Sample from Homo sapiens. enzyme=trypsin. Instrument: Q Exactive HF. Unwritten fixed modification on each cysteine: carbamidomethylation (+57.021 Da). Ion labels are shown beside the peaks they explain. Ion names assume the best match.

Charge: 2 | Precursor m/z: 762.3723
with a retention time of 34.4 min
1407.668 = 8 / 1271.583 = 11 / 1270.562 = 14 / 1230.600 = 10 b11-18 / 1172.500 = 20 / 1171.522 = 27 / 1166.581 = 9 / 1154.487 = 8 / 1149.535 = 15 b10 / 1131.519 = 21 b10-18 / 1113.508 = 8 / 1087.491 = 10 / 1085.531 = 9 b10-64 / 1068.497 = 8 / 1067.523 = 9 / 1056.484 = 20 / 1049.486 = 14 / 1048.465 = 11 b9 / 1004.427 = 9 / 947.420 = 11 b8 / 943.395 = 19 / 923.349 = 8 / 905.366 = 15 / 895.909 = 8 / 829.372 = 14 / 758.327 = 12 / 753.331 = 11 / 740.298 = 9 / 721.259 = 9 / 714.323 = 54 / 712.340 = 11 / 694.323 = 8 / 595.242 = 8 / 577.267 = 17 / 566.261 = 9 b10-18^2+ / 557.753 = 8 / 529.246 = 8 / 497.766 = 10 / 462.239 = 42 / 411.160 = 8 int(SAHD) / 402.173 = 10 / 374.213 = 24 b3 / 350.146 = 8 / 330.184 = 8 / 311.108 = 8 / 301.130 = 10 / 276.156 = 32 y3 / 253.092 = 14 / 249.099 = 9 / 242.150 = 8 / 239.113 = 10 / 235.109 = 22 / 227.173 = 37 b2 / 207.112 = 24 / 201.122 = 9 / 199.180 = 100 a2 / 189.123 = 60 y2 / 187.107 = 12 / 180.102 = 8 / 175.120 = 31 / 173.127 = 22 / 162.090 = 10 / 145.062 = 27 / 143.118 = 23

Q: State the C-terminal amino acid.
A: Leucine or isoleucine, symbol L/I.

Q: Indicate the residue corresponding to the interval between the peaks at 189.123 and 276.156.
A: Gap 87.033: serine (S), residue mass 87.032.

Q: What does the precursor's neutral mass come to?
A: By the relation M = (m/z − 1.00728) × 2, M is 1522.730 Da.

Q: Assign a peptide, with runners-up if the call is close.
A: LIM[Oxidation]YSAHDTTVSGL (confidence 0.99)

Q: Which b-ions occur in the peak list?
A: b2, b3, b8, b9 and b10.

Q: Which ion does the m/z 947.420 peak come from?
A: That's b8 at m/z 947.420, in other words the first 8 residues (LIMYSAHD), charge 1+.

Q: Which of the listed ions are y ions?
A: y2 and y3.